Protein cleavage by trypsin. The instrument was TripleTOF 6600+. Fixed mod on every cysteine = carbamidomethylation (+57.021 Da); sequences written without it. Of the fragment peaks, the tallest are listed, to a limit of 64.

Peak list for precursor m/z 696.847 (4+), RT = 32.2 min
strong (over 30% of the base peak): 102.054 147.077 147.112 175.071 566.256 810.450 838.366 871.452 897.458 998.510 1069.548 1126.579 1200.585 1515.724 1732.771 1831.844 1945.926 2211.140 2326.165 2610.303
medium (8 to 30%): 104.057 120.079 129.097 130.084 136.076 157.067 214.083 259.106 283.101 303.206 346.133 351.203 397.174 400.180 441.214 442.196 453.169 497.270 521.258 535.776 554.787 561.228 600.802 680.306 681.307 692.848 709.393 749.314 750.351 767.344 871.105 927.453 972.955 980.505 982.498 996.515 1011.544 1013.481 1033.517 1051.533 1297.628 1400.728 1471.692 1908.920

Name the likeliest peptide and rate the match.
SSGNIDPTRDLIDSLMATSTYKDGVK
Confidence in the match: high, 99%
Also possible: none close

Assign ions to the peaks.
147.112 (y1); 303.206 (y3); 709.393 (y6); 810.450 (y7); 897.458 (y8); 998.510 (y9); 1069.548 (y10); 1200.585 (y11); 600.802 (y11^2+); 1400.728 (y13); 1515.724 (y14); 871.452 (y16^2+); 2211.140 (y20); 2326.165 (y21); 2610.303 (y24); 175.071 (b2); 346.133 (b4); 692.848 (b13^2+); 1471.692 (b14); 130.084 (y1-17); 980.505 (y9-18); 1051.533 (y10-18); 214.083 (b3-18); 441.214 (b5-18); 442.196 (b5-17); 147.077 (a2); 400.180 (int. GNID); 136.076 (imm(Y))
Probably co-isolated: HADELNSAIVFDRDFNYNYFGFK (4+), giving 351.203 (y3); 453.169 (b4); 566.256 (b5); 838.366 (b8); 1732.771 (y13); 1831.844 (y14)